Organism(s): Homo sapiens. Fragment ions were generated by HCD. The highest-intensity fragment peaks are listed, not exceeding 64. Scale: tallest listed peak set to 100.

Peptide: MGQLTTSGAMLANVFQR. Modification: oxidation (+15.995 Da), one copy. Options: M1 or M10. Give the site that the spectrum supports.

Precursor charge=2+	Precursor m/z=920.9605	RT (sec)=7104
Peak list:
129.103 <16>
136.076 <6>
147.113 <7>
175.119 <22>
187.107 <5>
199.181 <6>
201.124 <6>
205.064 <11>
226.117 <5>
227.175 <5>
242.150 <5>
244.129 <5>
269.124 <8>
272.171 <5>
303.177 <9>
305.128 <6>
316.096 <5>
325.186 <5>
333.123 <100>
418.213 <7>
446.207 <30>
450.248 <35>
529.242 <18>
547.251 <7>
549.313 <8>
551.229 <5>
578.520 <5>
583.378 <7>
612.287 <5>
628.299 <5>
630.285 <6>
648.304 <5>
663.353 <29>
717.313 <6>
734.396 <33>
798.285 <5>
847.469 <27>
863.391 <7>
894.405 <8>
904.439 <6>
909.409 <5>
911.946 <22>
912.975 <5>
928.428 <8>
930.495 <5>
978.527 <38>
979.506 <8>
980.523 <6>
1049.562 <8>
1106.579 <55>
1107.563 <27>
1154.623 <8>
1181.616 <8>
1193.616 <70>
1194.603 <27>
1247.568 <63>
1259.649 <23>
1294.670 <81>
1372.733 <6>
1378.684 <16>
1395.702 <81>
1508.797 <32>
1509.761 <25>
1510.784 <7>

The residue carrying it is M1: M[Oxidation]GQLTTSGAMLANVFQR. b3 at 333.123, y12 at 1294.670 and y13 at 1395.702 can be explained by M1 but not by M10.

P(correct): 99%
What each peak is:
175.119	y1
303.177	y2
450.248	y3
549.313	y4
663.353	y5
734.396	y6
847.469	y7
978.527	y8
1049.562	y9
1106.579	y10
1193.616	y11
1294.670	y12
1395.702	y13
1508.797	y14
205.064	b2
333.123	b3
446.207	b4
547.251	b5
648.304	b6
863.391	b9
1378.684	y13-NH3
269.124	b3-CH4SO
316.096	b3-NH3
529.242	b5-H2O
630.285	b6-H2O
717.313	b7-H2O
305.128	a3
418.213	a4
911.946	parent-H2O²⁺
242.150	internal QL